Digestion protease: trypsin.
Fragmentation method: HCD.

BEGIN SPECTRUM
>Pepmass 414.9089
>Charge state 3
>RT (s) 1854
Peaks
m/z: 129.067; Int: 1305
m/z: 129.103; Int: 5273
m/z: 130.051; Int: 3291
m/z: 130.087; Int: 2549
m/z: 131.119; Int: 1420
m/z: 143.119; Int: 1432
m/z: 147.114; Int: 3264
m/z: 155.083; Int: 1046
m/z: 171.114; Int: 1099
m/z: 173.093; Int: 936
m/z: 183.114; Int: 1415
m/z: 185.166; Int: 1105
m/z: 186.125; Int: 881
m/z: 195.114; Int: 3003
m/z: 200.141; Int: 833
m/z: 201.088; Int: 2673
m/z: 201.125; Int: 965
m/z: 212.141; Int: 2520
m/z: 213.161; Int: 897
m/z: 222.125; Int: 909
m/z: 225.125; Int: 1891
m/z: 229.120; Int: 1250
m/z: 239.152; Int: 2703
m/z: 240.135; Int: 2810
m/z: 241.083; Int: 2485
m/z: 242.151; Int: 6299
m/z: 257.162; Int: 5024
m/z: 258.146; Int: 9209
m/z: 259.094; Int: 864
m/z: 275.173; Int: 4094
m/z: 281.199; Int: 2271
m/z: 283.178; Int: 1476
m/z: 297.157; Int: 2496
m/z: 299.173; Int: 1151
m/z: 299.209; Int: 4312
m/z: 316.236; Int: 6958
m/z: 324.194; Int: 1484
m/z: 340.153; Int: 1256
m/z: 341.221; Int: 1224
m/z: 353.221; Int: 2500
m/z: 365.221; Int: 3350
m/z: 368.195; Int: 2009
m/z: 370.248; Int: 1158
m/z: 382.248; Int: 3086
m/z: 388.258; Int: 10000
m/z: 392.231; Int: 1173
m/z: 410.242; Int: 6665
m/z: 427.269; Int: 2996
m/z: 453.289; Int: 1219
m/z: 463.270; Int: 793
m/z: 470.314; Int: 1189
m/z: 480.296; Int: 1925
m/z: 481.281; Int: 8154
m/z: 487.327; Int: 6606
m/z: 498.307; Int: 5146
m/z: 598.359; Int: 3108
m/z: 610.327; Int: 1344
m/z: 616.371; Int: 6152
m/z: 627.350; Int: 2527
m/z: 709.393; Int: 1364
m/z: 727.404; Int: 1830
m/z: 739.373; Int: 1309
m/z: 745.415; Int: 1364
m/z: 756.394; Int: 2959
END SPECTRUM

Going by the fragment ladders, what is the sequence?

Precursor record: m/z 414.9089 | charge 3+ | neutral mass 1241.705 Da.

y series, read from the C-terminus, beginning at water plus a proton (19.018):
y1 147.114: +128.096 = K
y2 275.173: +128.059 = Q
y3 388.258: +113.085 = L/I
y4 487.327: +99.069 = V
y5 616.371: +129.044 = E
y6 745.415: +129.044 = E
How far from the last y ion to MH+? 497.30 = residues left unassigned

b series (read from the N-terminus; start 1.007, a proton):
b2 186.125: +185.118 = tentatively G + K, order unknown
b3 299.209: +113.084 = L/I
b4 427.269: +128.060 = Q
b5 498.307: +71.038 = A
b6 627.350: +129.043 = E
b7 756.394: +129.044 = E

Together the steps give [gap 185.118]LQAEEVLQK, with each open stretch written as its mass. Leu and Ile weigh the same, so both are written L.

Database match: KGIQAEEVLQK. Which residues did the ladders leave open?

- KG: calculated 185.116, observed 185.118
Peptide mass: 1241.698 Da (calculated).

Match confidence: confident
Marked peaks: 129.103 y1-H2O, 130.087 y1-NH3, 143.119 internal GI-CO, 147.114 y1, 171.114 internal GI, 173.093 internal AE-CO, 185.166 internal VL-CO, 186.125 b2, 201.088 internal AE, 201.125 internal EV-CO, 213.161 internal VL, 229.120 internal EV, 241.083 internal EE-H2O, 242.151 internal IQ, 257.162 y2-H2O, 258.146 y2-NH3, 259.094 internal EE, 275.173 y2, 281.199 b3-H2O, 299.173 internal GIQ, 299.209 b3, 341.221 internal VLQ, 370.248 y3-H2O, 388.258 y3, 410.242 b4-NH3, 427.269 b4, 470.314 a5, 480.296 b5-H2O, 481.281 b5-NH3, 487.327 y4, 498.307 b5, 598.359 y5-H2O, 610.327 b6-NH3, 616.371 y5, 627.350 b6, 727.404 y6-H2O, 739.373 b7-NH3, 745.415 y6, 756.394 b7